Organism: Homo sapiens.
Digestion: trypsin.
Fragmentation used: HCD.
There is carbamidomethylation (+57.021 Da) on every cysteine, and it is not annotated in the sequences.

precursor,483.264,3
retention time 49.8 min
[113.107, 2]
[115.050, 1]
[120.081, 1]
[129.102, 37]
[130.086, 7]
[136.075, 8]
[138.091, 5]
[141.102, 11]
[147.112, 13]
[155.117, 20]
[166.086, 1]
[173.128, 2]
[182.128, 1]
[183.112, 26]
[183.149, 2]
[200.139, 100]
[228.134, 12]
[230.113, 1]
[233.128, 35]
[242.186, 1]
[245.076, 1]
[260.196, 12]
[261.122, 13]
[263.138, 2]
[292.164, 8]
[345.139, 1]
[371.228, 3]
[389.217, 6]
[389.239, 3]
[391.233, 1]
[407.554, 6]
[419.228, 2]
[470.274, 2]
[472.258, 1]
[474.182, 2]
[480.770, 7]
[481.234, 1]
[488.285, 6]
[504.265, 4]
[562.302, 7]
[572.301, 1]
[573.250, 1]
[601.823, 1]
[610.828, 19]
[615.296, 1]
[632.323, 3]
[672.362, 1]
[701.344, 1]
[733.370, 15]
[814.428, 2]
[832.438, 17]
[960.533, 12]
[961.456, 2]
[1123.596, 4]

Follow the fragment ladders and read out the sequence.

Precursor neutral mass is 1446.770 Da (m/z 483.264, charge state 3+).

Stepping through the y ions from the C-terminus, beginning from water plus a proton (19.018):
y1 147.112: +128.094 = K
y2 260.196: +113.084 = L/I
y3 389.239: +129.043 = E
y4 504.265: +115.026 = D
y5 632.323: +128.058 = Q
y6 733.370: +101.047 = T
y7 832.438: +99.068 = V
y8 960.533: +128.095 = K
y9 1123.596: +163.063 = Y
Remainder from the last y ion to MH+: 324.18 = a gap, not read here

The steps fix {324.18}YKVTQDELK, where a mass stands for residues that they leave open. L is written for L/I.

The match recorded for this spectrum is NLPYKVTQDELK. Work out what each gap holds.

NLP accounts for the 324.18 gap (calc. 324.180).
The whole peptide comes to 1446.772 Da, against 1446.770 measured.

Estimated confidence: 99%
Explained peaks:
ion	m/z
a2	200.14
y1-18	129.10
internal-PY-28	233.13
y10^2+	610.83
y7	832.44
y6	733.37
y1	147.11
internal-PY	261.12
y8	960.53
y2	260.20
b2	228.13
immonium Y	136.08
internal-YK	292.16
y1-17	130.09
y8^2+	480.77
y9^2+	562.30
y10^3+	407.55
internal-PYKV	488.29
internal-PYK	389.22
y4	504.27
y9	1123.60
y3-18	371.23
y5	632.32
y3	389.24
internal-TQDE	474.18
y7-18	814.43
y2-18	242.19
y5-17	615.30
internal-DE	245.08
internal-TQ	230.11
internal-TQD	345.14
y10-18^2+	601.82
internal-YKV	391.23
y8-17^2+	472.26